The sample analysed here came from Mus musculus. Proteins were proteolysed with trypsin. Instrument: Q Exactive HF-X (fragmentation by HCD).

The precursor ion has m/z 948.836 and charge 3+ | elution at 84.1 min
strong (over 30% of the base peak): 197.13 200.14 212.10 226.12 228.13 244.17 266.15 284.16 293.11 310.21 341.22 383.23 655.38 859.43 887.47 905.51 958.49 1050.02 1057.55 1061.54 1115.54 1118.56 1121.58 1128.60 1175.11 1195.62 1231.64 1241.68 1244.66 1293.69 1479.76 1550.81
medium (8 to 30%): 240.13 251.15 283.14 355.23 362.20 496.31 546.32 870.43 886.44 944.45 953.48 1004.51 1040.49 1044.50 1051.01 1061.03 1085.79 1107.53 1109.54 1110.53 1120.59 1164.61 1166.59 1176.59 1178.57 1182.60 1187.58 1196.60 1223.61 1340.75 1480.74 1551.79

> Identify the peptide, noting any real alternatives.
VSPVIIDNTNLQAWEMKPYVALSQK, confident

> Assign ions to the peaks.
1175.11 y20^2, 905.51 y8, 1118.56 y19^2, 1231.64 y21^2, 310.21 int PVI, 1061.54 y18^2 isotope, 1293.69 y11, 887.47 y15-H2O^2, 284.16 b3, 1479.76 y12, 1550.81 y13, 266.15 b3-H2O, 383.23 b4, 1061.03 y18^2, 953.48 y16^2, 546.32 y5, 496.31 b5, 1176.59 b21-H2O^2, 1109.54 y19-H2O^2, 355.23 a4, 362.20 y3, 1166.59 y20-NH3^2

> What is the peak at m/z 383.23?
The signal at m/z 383.23 corresponds to b4, namely the first 4 residues (VSPV), charge 1+.

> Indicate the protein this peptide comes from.
NEDD4-binding protein 2-like 2 (N4bp2, F8VQG7), residues 431 to 455.

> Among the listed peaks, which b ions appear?
b3, b4 and b5.

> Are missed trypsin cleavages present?
The peptide contains none.